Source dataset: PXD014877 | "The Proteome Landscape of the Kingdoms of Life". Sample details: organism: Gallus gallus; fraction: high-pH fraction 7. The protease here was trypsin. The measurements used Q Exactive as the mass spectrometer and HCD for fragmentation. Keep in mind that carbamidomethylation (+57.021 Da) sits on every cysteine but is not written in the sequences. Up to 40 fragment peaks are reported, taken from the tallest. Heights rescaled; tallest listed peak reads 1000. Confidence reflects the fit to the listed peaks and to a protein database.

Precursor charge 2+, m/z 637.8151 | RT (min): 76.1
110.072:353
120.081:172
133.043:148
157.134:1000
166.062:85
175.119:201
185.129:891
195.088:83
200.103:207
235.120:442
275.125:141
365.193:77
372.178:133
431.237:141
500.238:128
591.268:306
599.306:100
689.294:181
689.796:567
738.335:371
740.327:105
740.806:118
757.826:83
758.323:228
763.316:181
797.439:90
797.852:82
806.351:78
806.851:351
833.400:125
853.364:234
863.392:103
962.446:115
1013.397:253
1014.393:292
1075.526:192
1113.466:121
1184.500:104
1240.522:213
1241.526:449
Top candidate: AQLESEIEEAR - possible / AQLEEAEESIR - possible
Observed mass: 1273.616 Da
Ions assigned (top candidate):
| m/z | ion |
|---|---|
| 175.12 | y1 |
| 200.10 | b2 |
| 833.40 | y7 |
| 962.45 | y8 |
| 1075.53 | y9 |